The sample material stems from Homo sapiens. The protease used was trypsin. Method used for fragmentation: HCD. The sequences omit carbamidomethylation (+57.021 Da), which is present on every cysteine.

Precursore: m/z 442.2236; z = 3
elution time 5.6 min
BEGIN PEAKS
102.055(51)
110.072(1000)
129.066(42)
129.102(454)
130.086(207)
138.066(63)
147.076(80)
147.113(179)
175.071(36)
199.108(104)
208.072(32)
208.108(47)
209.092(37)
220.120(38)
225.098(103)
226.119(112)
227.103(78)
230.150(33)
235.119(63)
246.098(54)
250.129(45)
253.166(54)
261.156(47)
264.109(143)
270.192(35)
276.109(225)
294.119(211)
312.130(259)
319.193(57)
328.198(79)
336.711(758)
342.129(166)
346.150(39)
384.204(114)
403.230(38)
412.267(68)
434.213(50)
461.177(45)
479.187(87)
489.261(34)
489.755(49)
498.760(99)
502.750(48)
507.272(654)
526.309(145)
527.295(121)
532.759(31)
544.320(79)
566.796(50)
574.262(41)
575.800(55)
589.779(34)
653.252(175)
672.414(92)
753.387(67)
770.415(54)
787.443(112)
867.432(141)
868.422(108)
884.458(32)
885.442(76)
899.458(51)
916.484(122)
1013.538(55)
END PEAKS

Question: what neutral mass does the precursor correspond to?
1323.649 Da, from (m/z − 1.00728) × 3.

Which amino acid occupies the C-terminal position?
Lysine, i.e. K.

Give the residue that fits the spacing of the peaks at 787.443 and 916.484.
Gap: 129.041 | Match: glutamate (E) | Residue mass: 129.043

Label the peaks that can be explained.
imm E = 102.06, imm H = 110.07, y1-18 = 129.10, y1-17 = 130.09, a2 = 147.08, y1 = 147.11, b2 = 175.07, internal PE-28 = 199.11, internal PE-18 = 209.09, internal SH = 225.10, internal PE = 227.10, internal HP = 235.12, y2 = 261.16, internal LR = 270.19, b3-18 = 294.12, b3 = 312.13, y6-17(2+) = 328.20, y6(2+) = 336.71, internal PED = 342.13, y10(3+) = 384.20, y4 = 403.23, internal LRAA = 412.27, internal HPED = 479.19, y9-17(2+) = 498.76, y9(2+) = 507.27, b10(2+) = 532.76, y10-18(2+) = 566.80, y10(2+) = 575.80, b11(2+) = 589.78, b6 = 653.25, y6 = 672.41, y7-17 = 770.42, y7 = 787.44, y8-17 = 899.46, y8 = 916.48, y9 = 1013.54

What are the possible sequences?
SSHPEDLRAANK
Confidence: 99%